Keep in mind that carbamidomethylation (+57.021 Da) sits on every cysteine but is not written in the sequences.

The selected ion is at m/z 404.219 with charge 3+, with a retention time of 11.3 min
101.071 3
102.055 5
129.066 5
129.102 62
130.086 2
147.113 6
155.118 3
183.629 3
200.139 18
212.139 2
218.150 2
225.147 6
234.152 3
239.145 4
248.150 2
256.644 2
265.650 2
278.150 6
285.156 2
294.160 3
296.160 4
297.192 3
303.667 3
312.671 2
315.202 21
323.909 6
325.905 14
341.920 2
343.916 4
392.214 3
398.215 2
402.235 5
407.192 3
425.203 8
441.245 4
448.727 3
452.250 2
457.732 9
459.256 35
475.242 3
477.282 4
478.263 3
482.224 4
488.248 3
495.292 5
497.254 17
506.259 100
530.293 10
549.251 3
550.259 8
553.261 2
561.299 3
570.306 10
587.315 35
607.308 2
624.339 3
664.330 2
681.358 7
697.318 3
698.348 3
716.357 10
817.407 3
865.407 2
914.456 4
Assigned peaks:
m/z 147.113: y1
m/z 218.150: y2
m/z 315.202: y3
m/z 402.235: y4
m/z 459.256: y5
m/z 530.293: y6
m/z 265.650: y6++
m/z 587.315: y7
m/z 294.160: y7++
m/z 716.357: y8
m/z 817.407: y9
m/z 914.456: y10
m/z 457.732: y10++
m/z 506.259: y11++
m/z 570.306: y12++
m/z 200.139: b2
m/z 297.192: b3
m/z 495.292: b5
m/z 248.150: b5++
m/z 624.339: b6
m/z 312.671: b6++
m/z 681.358: b7
m/z 448.727: b10++
m/z 497.254: b11++
m/z 129.102: y1-H2O
m/z 130.086: y1-NH3
m/z 441.245: y5-H2O
m/z 256.644: y6-H2O++
m/z 285.156: y7-H2O++
m/z 698.348: y8-H2O
m/z 561.299: y12-H2O++
m/z 477.282: b5-H2O
m/z 478.263: b5-NH3
m/z 239.145: b5-H2O++
m/z 607.308: b6-NH3
m/z 303.667: b6-H2O++
m/z 664.330: b7-NH3
m/z 488.248: b11-H2O++
m/z 398.215: prec-H2O+++
m/z 101.071: internal-GA-CO
m/z 129.066: internal-GA
m/z 278.150: internal-PPT-H2O
m/z 296.160: internal-PPT
m/z 425.203: internal-PPTE
m/z 482.224: internal-PPTEG
m/z 553.261: internal-PPTEGA
m/z 102.055: imm(E)
Top candidate: AKPPTEGAGSPAK, confident
PTMs: none | Chemical formula: C52H87N15O18 | Matched intensity: 87% | Bonds covered: 12 of 12 | Observed mass: 1209.635 Da

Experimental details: Recorded for this sample: run type: standard. The method of fragmentation was HCD. The peptides are synthetic standards.